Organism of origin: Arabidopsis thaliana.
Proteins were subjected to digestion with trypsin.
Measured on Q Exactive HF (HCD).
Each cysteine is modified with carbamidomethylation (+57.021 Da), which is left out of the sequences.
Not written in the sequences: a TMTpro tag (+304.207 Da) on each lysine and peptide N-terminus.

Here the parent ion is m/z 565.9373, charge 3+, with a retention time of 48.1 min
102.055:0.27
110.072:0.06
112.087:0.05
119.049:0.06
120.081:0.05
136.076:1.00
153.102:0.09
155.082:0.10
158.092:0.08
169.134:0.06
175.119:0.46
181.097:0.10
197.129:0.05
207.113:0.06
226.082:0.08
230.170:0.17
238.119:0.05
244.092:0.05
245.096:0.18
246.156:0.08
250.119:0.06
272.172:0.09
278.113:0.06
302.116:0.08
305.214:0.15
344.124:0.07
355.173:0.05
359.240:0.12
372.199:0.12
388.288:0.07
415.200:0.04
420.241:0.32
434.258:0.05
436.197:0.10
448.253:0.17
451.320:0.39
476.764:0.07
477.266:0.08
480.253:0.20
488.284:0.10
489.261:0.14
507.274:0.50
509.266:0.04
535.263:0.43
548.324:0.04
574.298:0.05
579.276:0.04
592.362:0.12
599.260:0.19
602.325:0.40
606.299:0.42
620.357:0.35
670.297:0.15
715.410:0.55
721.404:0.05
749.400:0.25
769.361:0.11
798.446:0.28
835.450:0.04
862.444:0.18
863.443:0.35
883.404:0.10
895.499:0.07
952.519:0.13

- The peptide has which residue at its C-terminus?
  Arginine (R).

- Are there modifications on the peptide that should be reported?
  Modified: yes (deamidation on N1 and oxidation on M10).

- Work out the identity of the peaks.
  y1 +R (175.119); y3 +NM(ox) (436.197); y4 +Y (599.260); y5 +A (670.297); b1 +N(deam) (420.241); b2 +S (507.274); b3 +L (620.357); b4 +E (749.400); b5 +N (863.443); y1-NH3 (158.092); y3-CH4SO (372.199); y4-CH4SO (535.263); y5-CH4SO (606.299); y6-CH4SO (769.361); y7-CH4SO (883.404); b2-H2O (489.261); a3 (592.362); a4 (721.404); a5 (835.450); imm E (102.055); imm R-NH3 (112.087); imm Y (136.076); tag ion (305.214)

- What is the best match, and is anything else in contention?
  N(deam)SLENYAYNM(ox)R
Estimated confidence: confident

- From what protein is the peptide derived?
  Heat shock 70 kDa protein 5 (HSP70-5, Q9S9N1), residues 545 to 555 (shared; other genes: 1).